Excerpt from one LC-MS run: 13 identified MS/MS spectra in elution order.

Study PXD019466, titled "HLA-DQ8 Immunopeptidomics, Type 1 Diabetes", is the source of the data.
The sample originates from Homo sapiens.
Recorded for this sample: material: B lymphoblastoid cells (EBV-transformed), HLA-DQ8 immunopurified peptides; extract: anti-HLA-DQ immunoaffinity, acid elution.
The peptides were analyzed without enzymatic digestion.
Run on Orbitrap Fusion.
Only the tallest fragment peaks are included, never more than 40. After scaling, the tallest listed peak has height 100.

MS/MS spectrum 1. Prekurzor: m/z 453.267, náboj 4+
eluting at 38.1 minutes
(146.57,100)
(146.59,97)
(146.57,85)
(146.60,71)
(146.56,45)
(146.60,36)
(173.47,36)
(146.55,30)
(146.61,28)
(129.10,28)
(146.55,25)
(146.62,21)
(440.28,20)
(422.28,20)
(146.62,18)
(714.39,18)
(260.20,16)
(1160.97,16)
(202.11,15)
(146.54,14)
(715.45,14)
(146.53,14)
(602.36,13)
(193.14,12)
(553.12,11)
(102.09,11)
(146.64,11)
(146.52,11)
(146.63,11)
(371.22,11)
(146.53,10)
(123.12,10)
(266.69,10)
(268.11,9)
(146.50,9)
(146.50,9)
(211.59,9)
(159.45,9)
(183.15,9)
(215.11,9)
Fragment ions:
y(1)-H2O: 129.10
y(2): 260.20
y(7)^2: 422.28
b(4): 440.28
y(5): 602.36
y(6): 715.45
Putative peptide: KPITPETAEKLARDLK
Certainty: 90%
Share of listed intensity explained: 12%
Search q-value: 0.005
From protein: Cell division control protein 42 homolog (CDC42, P60953)

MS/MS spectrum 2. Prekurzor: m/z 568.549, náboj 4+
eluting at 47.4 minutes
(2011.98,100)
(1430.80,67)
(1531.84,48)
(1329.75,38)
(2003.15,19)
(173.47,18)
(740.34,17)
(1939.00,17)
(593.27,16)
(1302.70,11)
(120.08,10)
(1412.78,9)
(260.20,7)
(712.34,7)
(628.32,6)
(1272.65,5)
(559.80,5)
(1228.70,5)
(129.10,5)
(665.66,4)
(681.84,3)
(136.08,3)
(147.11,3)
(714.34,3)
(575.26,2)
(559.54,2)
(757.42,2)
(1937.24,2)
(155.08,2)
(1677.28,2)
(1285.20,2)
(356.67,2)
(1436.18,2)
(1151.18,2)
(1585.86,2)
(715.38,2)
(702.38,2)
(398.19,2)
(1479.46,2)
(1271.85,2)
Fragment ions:
Imm-F: 120.08
y(1)-H2O: 129.10
Imm-Y: 136.08
y(1): 147.11
y(2): 260.20
b(5)-H2O: 575.26
b(5): 593.27
a(6): 712.34
b(6): 740.34
y(13)-H2O^2: 757.42
y(10): 1228.70
y(11): 1329.75
y(12)-H2O: 1412.78
y(12): 1430.80
y(13): 1531.84
b(17): 2011.98
Putative peptide: ERGYSFTTTAEREIVRDIK
Certainty: 90%
Share of listed intensity explained: 74%
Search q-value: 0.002

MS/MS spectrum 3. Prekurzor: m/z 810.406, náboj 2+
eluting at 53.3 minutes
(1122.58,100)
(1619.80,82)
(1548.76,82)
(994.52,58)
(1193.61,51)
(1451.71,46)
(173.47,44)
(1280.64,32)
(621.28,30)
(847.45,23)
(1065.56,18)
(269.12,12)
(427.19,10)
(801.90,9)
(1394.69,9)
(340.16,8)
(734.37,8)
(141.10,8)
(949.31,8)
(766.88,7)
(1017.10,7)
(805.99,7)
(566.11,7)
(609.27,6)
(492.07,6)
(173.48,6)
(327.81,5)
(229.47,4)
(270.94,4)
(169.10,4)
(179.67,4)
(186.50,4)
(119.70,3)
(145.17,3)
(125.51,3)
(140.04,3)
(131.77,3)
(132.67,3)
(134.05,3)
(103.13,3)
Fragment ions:
a(2): 141.10
b(2): 169.10
internal PGN: 269.12
b(4): 340.16
b(5): 427.19
b(8)-NH3: 609.27
y(5): 621.28
y(6): 734.37
precursor-NH3^2: 801.90
y(7): 847.45
y(8): 994.52
y(9): 1065.56
y(10): 1122.58
y(11): 1193.61
y(12): 1280.64
y(13): 1394.69
y(14): 1451.71
y(15): 1548.76
precursor: 1619.80
Putative peptide: APGNSAGAFLIRESET
Certainty: 99%
Share of listed intensity explained: 82%
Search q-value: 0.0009
From protein: Tyrosine-protein kinase Lyn (LYN, P07948)

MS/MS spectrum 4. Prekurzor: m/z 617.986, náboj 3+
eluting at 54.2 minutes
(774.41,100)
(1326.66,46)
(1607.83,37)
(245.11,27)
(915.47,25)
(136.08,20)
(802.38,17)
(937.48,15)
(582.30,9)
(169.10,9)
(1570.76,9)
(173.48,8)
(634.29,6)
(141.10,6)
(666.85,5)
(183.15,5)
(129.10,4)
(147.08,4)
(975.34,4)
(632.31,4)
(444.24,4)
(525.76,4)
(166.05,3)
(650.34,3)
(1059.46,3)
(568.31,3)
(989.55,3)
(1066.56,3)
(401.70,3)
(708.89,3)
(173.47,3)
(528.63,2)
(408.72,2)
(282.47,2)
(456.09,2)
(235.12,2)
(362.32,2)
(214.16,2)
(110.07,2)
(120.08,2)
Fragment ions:
Imm-H: 110.07
Imm-Y: 136.08
a(2): 141.10
b(2): 169.10
internal PH: 235.12
y(2): 245.11
b(8)^2: 401.70
internal PHDGNL: 634.29
y(6): 774.41
b(8): 802.38
b(9): 915.47
y(7): 937.48
y(13): 1570.76
b(14): 1607.83
Putative peptide: APIPHDGNLYPRLYPE
Certainty: 90%
Share of listed intensity explained: 67%
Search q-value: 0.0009
From protein: Syntenin-1 (SDCBP, O00560)

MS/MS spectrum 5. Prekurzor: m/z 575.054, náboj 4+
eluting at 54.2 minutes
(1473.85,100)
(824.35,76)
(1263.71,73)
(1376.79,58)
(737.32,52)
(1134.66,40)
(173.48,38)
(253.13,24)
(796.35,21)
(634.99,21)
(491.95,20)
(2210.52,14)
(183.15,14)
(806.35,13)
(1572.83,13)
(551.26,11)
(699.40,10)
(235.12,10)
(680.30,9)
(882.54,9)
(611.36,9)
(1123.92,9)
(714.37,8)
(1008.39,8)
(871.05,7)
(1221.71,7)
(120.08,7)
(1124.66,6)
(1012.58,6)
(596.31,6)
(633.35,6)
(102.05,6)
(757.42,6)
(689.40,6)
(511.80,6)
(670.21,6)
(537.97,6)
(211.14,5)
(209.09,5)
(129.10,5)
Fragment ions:
Imm-E: 102.05
internal PL-CO: 183.15
b(2): 209.09
internal PL: 211.14
y(2)-H2O: 235.12
y(2): 253.13
y(12)^3: 491.95
b(5): 551.26
b(6): 680.30
b(7): 737.32
a(8): 796.35
b(8)-H2O: 806.35
b(8): 824.35
y(9): 1134.66
y(10): 1263.71
y(11): 1376.79
y(12): 1473.85
Putative peptide: [-17.0265]-QPGREEGSPLELERLKLEPH
Certainty: 90%
Share of listed intensity explained: 71%
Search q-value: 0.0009
From protein: Amino acid transporter heavy chain SLC3A2 (SLC3A2, P08195)

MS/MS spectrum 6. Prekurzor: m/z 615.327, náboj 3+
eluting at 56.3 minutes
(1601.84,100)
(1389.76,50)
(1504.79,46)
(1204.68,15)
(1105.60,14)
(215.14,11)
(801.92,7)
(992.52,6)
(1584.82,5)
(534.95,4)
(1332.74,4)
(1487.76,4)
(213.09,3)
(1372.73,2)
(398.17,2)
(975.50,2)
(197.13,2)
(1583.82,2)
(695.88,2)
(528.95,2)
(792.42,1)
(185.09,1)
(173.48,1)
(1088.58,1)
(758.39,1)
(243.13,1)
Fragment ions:
internal PD-CO: 185.09
internal PD: 213.09
a(2): 215.14
b(2): 243.13
internal PDGQ: 398.17
y(14)-H2O^2: 792.42
y(8)-NH3: 975.50
y(8): 992.52
y(9)-NH3: 1088.58
y(9): 1105.60
y(10): 1204.68
y(11): 1332.74
y(12)-NH3: 1372.73
y(12): 1389.76
y(13)-NH3: 1487.76
y(13): 1504.79
y(14)-H2O: 1583.82
y(14)-NH3: 1584.82
y(14): 1601.84
Putative peptide: ELPDGQVITIGNERFR
Certainty: 90%
Share of listed intensity explained: 94%
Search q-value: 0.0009

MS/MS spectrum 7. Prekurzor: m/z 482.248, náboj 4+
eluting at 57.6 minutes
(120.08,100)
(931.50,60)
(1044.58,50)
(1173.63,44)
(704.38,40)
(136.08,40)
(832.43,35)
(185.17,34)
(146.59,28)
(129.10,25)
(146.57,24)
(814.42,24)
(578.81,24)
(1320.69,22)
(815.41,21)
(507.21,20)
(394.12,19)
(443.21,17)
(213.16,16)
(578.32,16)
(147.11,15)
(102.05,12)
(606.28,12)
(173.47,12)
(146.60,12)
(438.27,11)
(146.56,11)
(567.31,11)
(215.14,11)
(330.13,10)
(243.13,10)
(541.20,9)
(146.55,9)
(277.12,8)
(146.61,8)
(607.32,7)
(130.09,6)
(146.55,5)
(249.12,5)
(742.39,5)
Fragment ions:
Imm-E: 102.05
Imm-F: 120.08
y(1)-H2O: 129.10
y(1)-NH3: 130.09
Imm-Y: 136.08
y(1): 147.11
a(2): 185.17
b(2): 213.16
internal EL-CO: 215.14
internal EL: 243.13
internal FE-CO: 249.12
internal FE: 277.12
internal VDD: 330.13
internal DDY: 394.12
y(3): 438.27
b(4): 443.21
y(4): 567.31
b(5): 606.28
y(5): 704.38
y(11)^2: 742.39
y(6)-H2O: 814.42
y(6)-NH3: 815.41
y(6): 832.43
y(7): 931.50
y(8): 1044.58
y(9): 1173.63
y(10): 1320.69
Putative peptide: LVDDYFELVQHEYKK
Certainty: 99%
Share of listed intensity explained: 78%
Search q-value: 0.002
From protein: Tumor necrosis factor alpha-induced protein 3 (TNFAIP3, P21580)

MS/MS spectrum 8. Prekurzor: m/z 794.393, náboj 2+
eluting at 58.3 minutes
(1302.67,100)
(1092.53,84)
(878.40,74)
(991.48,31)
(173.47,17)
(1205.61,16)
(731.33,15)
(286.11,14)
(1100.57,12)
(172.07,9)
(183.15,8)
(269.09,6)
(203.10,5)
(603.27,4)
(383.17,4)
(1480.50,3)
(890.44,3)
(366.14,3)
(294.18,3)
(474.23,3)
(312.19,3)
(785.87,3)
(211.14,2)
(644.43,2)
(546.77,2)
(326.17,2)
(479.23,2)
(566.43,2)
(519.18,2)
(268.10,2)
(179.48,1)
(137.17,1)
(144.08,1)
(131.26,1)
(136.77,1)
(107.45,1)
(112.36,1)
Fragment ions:
a(2): 144.08
b(2): 172.07
internal PI-CO: 183.15
y(2): 203.10
internal PI: 211.14
b(3)-H2O: 268.10
b(3)-NH3: 269.09
b(3): 286.11
internal PIT-H2O: 294.18
internal PIT: 312.19
b(4)-NH3: 366.14
b(4): 383.17
y(4): 474.23
b(5)-NH3: 479.23
y(9)^2: 546.77
y(5): 603.27
y(6): 731.33
y(7): 878.40
y(8): 991.48
y(9): 1092.53
y(10): 1205.61
y(11): 1302.67
Putative peptide: NGNPITIFQERDPS
Certainty: 99%
Share of listed intensity explained: 88%
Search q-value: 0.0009
From protein: Glyceraldehyde-3-phosphate dehydrogenase (GAPDH, P04406)

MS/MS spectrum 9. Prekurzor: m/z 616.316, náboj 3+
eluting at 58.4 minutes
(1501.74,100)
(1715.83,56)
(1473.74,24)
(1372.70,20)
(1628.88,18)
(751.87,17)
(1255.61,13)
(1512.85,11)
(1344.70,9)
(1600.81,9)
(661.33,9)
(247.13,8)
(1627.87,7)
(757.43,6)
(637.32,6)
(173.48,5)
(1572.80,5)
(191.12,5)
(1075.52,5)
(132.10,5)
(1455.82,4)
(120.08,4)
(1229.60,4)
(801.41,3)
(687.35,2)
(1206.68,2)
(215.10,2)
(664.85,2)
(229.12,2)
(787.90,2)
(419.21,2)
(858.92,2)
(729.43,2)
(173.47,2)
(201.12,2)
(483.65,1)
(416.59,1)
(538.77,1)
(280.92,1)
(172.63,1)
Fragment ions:
Imm-F: 120.08
y(1): 132.10
b(3)-H2O^2: 191.12
internal TV: 201.12
internal VD: 215.10
y(2)-H2O: 229.12
y(2): 247.13
b(11)^2: 637.32
b(5): 661.33
b(9): 1075.52
b(11)-H2O: 1255.61
a(12): 1344.70
b(12): 1372.70
a(13): 1473.74
b(13): 1501.74
a(14): 1572.80
b(14): 1600.81
b(15): 1715.83
Putative peptide: REIFDSRGNPTVEVDL
Certainty: 90%
Share of listed intensity explained: 74%
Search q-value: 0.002
From protein: Alpha-enolase (ENO1, P06733)

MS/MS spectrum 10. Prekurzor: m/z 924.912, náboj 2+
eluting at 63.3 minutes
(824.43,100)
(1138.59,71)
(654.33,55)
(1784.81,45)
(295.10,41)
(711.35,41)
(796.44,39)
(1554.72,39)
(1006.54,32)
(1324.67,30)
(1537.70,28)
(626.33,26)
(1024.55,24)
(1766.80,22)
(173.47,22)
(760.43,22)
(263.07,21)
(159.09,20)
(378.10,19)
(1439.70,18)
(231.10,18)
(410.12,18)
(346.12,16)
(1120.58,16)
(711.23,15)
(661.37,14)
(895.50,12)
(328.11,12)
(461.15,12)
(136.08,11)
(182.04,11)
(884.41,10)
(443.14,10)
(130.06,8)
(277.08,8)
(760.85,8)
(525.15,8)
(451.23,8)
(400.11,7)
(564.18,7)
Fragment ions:
Imm-Y: 136.08
Imm-W: 159.09
y(2)-CH4SO: 231.10
internal DM[+15.9949]: 263.07
y(2)-H2O: 277.08
y(2): 295.10
y(3)-CH4SO: 346.12
internal DDM[+15.9949]: 378.10
y(3): 410.12
y(4)-CH4SO: 461.15
y(4): 525.15
internal WDDM[+15.9949]: 564.18
b(11)-NH3^2: 654.33
y(5): 711.23
b(12)-H2O^2: 711.35
b(9)-H2O: 1006.54
b(9): 1024.55
b(10)-H2O: 1120.58
b(10): 1138.59
b(11): 1324.67
b(12): 1439.70
b(13)-NH3: 1537.70
b(13): 1554.72
Putative peptide: YPIEHGIITNWDDM[+15.9949]E
Certainty: 90%
Share of listed intensity explained: 60%
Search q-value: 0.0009

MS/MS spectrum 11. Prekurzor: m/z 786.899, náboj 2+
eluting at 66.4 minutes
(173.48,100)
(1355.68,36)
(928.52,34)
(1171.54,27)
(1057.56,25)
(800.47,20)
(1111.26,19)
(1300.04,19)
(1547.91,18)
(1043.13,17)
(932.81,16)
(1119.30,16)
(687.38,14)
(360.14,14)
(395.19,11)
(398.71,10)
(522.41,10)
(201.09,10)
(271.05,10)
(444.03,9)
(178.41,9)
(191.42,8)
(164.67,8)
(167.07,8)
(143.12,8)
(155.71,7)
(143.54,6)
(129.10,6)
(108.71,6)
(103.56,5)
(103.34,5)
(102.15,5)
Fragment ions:
a(2): 143.12
y(2)-NH3: 201.09
y(6): 687.38
y(7): 800.47
y(8): 928.52
y(9): 1057.56
b(10): 1171.54
b(12): 1355.68
Putative peptide: GLSEEEQLERALQA
Certainty: 90%
Share of listed intensity explained: 34%
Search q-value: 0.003
From protein: Rhomboid-related protein 4 (RHBDD1, Q8TEB9)

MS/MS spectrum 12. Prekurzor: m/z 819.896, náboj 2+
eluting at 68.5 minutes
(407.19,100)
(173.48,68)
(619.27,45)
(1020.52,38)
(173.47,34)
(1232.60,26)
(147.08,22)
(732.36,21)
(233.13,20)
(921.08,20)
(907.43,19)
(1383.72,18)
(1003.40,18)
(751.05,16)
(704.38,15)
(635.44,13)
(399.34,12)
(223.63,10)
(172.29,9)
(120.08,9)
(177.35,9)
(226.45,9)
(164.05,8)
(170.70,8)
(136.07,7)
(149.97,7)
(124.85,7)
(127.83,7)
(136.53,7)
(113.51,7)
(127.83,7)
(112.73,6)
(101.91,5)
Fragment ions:
Imm-F: 120.08
Imm-Y: 136.07
y(1): 147.08
y(3): 407.19
y(5): 619.27
y(6): 732.36
b(9): 907.43
b(10): 1020.52
b(12): 1232.60
Putative peptide: AALEKGCSFLPDPYQ
Certainty: 90%
Share of listed intensity explained: 46%
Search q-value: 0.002
From protein: Prosaposin (PSAP, P07602)

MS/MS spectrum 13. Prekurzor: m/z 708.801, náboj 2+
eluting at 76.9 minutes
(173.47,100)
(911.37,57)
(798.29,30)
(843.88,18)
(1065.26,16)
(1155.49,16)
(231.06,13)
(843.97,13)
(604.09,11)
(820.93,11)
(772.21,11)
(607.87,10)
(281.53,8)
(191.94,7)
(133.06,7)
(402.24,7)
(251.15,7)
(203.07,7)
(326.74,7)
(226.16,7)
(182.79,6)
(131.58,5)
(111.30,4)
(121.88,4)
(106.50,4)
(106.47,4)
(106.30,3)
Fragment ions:
y(2): 133.06
a(2): 203.07
b(2): 231.06
b(7): 798.29
b(8): 911.37
b(10): 1155.49
Putative peptide: DDDDTVHLPFEGG
Certainty: 90%
Share of listed intensity explained: 33%
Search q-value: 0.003
From protein: Sodium bicarbonate cotransporter 3 (SLC4A7, Q9Y6M7)